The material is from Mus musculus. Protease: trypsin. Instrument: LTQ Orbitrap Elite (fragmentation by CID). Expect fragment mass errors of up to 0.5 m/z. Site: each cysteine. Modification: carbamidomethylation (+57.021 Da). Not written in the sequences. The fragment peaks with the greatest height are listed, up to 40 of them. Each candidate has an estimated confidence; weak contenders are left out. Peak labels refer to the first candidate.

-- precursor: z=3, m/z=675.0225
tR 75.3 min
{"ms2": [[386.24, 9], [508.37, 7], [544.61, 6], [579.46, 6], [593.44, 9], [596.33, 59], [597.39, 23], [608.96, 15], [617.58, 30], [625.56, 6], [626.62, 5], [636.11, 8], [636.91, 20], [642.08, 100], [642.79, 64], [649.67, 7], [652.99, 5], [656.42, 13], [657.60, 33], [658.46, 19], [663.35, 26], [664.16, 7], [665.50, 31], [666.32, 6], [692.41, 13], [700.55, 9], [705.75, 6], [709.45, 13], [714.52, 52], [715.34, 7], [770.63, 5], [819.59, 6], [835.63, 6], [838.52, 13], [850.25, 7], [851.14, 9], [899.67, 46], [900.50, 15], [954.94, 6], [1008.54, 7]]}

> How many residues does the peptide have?
18 residues long.

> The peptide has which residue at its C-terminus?
Arginine, symbol R.

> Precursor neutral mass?
It is 2022.046 Da, since (m/z − 1.00728) × 3 gives that value.

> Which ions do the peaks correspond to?
y3 386.24, b9(2+) 508.37, b11-H3PO4(2+) 544.61, b11(2+) 593.44, y5 596.33, y5 iso1 597.39, b12-H3PO4(2+) or y11-NH3(2+) 608.96, y11(2+) 617.58, precursor-H3PO4(3+) 642.08, b12(2+) 657.60, b13-H3PO4(2+) 665.50, b7-H3PO4 or y6-NH3 692.41, y6 709.45, b13(2+) 714.52, y14(2+) 835.63, y7 838.52, y16(2+) 899.67, y9 1008.54

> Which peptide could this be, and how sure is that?
PQGAIRS(+79.97)PQGLELPLPNR
Certainty: near certain, 99%

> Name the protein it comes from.
Ankyrin-2 (Ank2, Q8C8R3), residues 2358 to 2375.